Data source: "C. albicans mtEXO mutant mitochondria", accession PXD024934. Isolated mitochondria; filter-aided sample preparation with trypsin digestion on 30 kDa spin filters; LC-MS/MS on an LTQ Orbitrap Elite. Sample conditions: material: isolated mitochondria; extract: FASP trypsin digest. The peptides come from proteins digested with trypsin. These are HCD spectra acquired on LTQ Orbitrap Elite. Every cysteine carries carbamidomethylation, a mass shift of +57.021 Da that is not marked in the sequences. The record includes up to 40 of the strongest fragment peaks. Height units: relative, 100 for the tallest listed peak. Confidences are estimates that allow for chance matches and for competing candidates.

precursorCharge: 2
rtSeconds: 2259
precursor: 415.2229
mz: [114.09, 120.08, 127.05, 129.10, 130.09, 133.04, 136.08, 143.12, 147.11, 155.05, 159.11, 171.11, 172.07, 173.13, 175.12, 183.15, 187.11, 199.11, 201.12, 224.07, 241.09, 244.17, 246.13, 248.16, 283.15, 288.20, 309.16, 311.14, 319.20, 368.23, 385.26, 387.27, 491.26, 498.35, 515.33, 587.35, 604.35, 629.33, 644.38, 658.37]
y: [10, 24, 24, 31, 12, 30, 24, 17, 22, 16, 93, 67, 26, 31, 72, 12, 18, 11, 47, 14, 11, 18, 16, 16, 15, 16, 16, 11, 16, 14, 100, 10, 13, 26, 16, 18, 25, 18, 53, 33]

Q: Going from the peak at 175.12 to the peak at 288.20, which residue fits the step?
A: Taking the difference yields 113.08, in agreement with leucine or isoleucine (L/I), residue mass 113.08.

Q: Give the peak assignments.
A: 175.12 [y1], 288.20 [y2], 385.26 [y3], 498.35 [y4], 658.37 [y5], 172.07 [b2], 368.23 [y3-NH3], 155.05 [b2-NH3], 133.04 [imm C(cam)]

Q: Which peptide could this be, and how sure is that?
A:
1. GNCLPLR 0.99

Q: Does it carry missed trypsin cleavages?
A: None.

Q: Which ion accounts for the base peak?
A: It is y3 at m/z 385.26: the last 3 residues (PLR), charge 1+.

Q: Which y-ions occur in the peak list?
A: y1, y2, y3, y4 and y5.

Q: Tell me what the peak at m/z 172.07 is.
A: Identity of m/z 172.07: b2 - the first 2 residues (GN), charge 1+.